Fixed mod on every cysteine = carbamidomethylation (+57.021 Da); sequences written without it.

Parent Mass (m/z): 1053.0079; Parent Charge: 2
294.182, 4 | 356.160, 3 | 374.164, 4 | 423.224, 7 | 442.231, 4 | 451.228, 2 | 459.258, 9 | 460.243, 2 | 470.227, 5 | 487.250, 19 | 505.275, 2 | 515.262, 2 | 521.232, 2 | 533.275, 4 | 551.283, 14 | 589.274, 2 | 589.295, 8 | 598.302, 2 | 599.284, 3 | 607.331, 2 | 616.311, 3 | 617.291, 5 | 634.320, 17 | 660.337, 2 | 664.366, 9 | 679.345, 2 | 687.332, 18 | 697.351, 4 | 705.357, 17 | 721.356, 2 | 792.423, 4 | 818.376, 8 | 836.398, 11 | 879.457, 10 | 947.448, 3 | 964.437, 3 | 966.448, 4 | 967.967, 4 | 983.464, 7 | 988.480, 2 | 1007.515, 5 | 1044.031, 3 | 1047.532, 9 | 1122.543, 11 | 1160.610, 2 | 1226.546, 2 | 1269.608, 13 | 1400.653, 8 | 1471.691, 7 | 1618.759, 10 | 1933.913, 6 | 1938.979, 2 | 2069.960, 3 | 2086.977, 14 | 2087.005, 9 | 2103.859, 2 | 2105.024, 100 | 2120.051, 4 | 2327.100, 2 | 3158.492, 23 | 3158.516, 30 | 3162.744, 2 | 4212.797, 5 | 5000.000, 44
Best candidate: ATSNIFAMFDQSQIQEFK
Probability: 0.99
PTMs: none
Chemical formula: C94H141N23O30S
Calculated mass: 2103.9935 Da
Mass error: +3.7 ppm
Matched intensity: 39%
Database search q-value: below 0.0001
Stretches of unproven order: A1-N4, F17-K18
Annotated peaks: 487.250: b5, 705.357: b7, 634.320: b6, 551.283: y4, 1269.608: y10, 1122.543: y9, 836.398: b8, 879.457: y7, 1618.759: y13, 459.258: a5, 664.366: y5, 1400.653: y11, 1471.691: y12, 983.464: b9, 423.224: y3, 617.291: b6-17, 1007.515: y8, 470.227: b5-17, 294.182: y2, 792.423: y6, 966.448: b9-17, 374.164: b4, 533.275: y4-18, 356.160: b4-18, 616.311: b6-18, 1226.546: b11

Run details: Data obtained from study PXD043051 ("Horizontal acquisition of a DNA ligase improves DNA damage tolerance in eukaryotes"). Sample: Adineta vaga. Enzyme: trypsin. Mass spectrometer used: timsTOF Pro.